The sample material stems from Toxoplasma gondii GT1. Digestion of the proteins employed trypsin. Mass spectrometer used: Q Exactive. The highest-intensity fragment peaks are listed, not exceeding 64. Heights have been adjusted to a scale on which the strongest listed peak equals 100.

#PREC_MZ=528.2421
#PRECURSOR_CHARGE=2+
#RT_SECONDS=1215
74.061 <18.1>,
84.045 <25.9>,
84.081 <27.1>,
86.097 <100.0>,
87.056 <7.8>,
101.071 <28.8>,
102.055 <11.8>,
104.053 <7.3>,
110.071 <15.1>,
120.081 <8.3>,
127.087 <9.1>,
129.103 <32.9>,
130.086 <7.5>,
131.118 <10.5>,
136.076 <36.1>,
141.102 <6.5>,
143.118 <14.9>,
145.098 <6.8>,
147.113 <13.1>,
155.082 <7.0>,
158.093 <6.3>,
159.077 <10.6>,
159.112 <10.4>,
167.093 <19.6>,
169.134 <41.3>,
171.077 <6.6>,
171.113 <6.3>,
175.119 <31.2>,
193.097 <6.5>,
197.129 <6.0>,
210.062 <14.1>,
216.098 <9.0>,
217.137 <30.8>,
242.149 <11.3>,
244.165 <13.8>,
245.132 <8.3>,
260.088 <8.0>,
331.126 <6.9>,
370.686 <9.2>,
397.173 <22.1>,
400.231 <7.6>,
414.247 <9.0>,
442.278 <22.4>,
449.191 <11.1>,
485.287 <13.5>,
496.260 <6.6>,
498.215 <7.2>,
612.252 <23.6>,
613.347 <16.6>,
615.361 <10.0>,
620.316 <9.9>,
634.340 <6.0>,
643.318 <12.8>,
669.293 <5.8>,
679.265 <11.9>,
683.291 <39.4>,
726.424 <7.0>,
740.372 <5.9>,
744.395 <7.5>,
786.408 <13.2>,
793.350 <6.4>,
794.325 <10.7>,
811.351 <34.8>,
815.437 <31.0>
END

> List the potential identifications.
* LMQAYC[+57.0215]NR	0.99

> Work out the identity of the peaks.
- 84.045: immonium Q-NH3
- 86.097: immonium L/I
- 87.056: immonium N
- 101.071: immonium Q
- 104.053: immonium M
- 136.076: immonium Y
- 158.093: y1-NH3
- 175.119: y1
- 217.137: a2
- 245.132: b2
- 449.191: y3
- 612.252: y4
- 683.291: y5
- 794.325: y6-NH3
- 811.351: y6

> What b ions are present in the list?
b2.

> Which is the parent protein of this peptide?
Putative small ubiquitin family modifier (TGGT1_266460, A0A125YUS7), residues 40 to 47.

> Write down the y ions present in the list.
y1, y3, y4, y5 and y6.